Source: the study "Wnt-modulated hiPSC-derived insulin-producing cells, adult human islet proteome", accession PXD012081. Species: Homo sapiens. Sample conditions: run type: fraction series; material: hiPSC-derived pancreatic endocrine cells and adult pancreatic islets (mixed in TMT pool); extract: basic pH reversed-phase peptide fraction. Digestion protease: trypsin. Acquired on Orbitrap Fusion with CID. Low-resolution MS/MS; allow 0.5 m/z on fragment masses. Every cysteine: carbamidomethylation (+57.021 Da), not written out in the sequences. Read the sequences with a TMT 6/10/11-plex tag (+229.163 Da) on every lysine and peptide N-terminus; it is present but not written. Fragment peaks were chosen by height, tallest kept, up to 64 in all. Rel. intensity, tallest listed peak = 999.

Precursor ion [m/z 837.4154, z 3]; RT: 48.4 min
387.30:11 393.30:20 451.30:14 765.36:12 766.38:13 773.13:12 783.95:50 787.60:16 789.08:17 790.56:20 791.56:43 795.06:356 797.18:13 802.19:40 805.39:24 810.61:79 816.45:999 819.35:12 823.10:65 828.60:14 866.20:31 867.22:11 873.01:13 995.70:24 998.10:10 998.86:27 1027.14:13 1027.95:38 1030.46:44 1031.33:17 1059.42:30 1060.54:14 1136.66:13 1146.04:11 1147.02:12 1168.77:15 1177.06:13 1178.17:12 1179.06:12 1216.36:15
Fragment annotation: y6 = 866.20; y15++ = 1059.42; b10++ = 823.10; b13++ +WND = 1030.46; y6 isotope = 867.22
Top hit: YPM(ox)EHGIVKDWNDM(ox)ER [strong]
Modifications: oxidation on M3 and oxidation on M14; Error: +4.3 ppm; Explained intensity: 8%; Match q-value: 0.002; Organism: Homo sapiens